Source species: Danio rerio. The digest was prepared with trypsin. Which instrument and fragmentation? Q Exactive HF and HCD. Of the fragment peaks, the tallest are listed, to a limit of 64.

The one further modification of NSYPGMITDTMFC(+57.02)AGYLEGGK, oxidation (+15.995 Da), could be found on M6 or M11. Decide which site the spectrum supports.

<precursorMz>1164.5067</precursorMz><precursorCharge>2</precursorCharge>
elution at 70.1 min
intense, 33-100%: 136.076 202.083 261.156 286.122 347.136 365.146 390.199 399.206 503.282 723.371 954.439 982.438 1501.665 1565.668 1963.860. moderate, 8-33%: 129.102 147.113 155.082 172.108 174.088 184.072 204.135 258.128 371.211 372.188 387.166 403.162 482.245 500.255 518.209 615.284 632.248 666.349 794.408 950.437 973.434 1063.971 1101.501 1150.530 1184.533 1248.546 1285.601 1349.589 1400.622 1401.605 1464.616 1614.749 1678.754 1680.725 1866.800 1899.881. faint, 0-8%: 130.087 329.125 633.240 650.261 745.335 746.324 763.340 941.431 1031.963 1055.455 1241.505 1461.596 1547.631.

On the basis of y(12) at 1349.589, y(13) at 1464.616 and y(14) at 1565.668, the site that fits is M11, not M6. Modification site M11, peptide NSYPGMITDTM(+15.99)FC(+57.02)AGYLEGGK.

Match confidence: 0.99
Peaks accounted for:
147.11 → y(1)
204.14 → y(2)
261.16 → y(3)
390.20 → y(4)
503.28 → y(5)
666.35 → y(6)
723.37 → y(7)
794.41 → y(8)
954.44 → y(9)
1101.50 → y(10)
1248.55 → y(11)
1349.59 → y(12)
1464.62 → y(13)
1565.67 → y(14)
1678.75 → y(15)
1866.80 → y(17)
1963.86 → y(18)
982.44 → y(18)^2
1063.97 → y(19)^2
202.08 → b(2)
365.15 → b(3)
650.26 → b(6)
763.34 → b(7)
129.10 → y(1)-H2O
130.09 → y(1)-NH3
372.19 → y(4)-H2O
1400.62 → y(13)-CH4SO
1501.67 → y(14)-CH4SO
1614.75 → y(15)-CH4SO
950.44 → y(18)-CH4SO^2
973.43 → y(18)-H2O^2
1031.96 → y(19)-CH4SO^2
1055.46 → y(19)-NH3^2
184.07 → b(2)-H2O
347.14 → b(3)-H2O
632.25 → b(6)-H2O
633.24 → b(6)-NH3
745.34 → b(7)-H2O
746.32 → b(7)-NH3
174.09 → a(2)
155.08 → int(PG)
286.12 → int(PGM)
399.21 → int(PGMI)
500.26 → int(PGMIT)
615.28 → int(PGMITD)
136.08 → Imm-Y